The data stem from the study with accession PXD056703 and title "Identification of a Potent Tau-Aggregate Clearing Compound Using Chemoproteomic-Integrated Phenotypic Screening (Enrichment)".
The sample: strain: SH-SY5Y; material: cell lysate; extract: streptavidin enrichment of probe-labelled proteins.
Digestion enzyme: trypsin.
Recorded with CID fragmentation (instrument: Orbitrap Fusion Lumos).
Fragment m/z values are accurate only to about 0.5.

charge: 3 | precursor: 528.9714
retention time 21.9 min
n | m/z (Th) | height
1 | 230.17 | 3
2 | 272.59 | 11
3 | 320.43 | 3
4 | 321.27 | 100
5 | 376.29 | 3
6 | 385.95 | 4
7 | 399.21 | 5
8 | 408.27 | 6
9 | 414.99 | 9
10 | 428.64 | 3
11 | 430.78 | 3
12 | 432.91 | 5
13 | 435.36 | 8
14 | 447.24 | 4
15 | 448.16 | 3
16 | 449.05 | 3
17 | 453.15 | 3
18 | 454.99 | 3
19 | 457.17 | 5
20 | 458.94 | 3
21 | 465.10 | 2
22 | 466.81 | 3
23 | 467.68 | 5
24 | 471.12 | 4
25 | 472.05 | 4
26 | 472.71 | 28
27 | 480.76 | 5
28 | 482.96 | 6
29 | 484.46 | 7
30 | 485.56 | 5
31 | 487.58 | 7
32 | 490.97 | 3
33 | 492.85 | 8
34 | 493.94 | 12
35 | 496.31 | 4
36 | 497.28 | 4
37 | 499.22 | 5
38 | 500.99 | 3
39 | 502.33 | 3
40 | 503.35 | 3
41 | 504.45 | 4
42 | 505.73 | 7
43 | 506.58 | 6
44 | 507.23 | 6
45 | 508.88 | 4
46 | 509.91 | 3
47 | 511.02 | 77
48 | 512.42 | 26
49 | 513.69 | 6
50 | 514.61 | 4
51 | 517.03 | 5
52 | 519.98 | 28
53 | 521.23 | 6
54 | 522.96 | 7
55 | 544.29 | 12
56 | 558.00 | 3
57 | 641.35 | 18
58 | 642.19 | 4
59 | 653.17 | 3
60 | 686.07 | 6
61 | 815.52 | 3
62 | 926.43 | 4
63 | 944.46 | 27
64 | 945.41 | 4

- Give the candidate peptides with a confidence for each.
  EK(tmt)AQEEPPAK(tmt) 0.99

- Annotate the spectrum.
    376.29 y1
  447.24 y2
  544.29 y3
  272.59 y3^2
  641.35 y4
  321.27 y4^2
  408.27 b5^2
  944.46 b6
  472.71 b6^2
  521.23 b7^2
  926.43 b6-18
  512.42 b7-18^2
  642.19 y4+i
  945.41 b6+i

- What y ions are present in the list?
  y1, y2, y3 and y4.

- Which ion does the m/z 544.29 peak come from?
  The peak at m/z 544.29 is the ion y3, which here means the last 3 residues (PAK), charge 1+.

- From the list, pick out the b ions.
  b5, b6 and b7.